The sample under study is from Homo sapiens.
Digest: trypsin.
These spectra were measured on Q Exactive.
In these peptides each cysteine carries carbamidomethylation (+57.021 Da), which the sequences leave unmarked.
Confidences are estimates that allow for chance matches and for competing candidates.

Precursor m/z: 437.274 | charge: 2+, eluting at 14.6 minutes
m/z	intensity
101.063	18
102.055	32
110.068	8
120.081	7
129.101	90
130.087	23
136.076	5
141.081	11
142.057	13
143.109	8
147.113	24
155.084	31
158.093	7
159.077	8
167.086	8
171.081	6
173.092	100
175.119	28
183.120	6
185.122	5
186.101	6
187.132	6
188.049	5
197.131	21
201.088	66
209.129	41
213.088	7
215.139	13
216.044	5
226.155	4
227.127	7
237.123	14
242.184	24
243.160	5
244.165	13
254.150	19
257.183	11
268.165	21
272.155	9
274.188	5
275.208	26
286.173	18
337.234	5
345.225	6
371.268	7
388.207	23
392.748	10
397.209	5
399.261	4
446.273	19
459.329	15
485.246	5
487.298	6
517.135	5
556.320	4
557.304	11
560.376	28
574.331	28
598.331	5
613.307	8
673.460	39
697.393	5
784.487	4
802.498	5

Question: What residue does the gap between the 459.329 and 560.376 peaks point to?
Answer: A residue mass of 101.048, that of threonine (T), matches the observed gap of 101.047.

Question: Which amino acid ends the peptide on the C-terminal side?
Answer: It is lysine (K).

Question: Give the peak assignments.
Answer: y1 147.113, y2 275.208, y4 459.329, y5 560.376, y6 673.460, y6^2+ 337.234, y7 802.498, b2 201.088, y1-H2O 129.101, y1-NH3 130.087, y3-NH3 371.268, y7-H2O 784.487, y7-H2O^2+ 392.748, b4-H2O 397.209, a2 173.092, a3 286.173, LTAL internal 399.261, imm E 102.055

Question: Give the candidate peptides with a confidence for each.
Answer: AELTALKK (very strong, 99%)

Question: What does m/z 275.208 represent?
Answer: What appears at m/z 275.208 is y2, namely the last 2 residues (KK), charge 1+.

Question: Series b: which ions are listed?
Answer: b2.

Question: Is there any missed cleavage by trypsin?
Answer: 1 in total, after K7.

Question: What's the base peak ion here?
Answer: The signal at m/z 173.092 is annotated a2: the first 2 residues (AE), charge 1+, minus CO.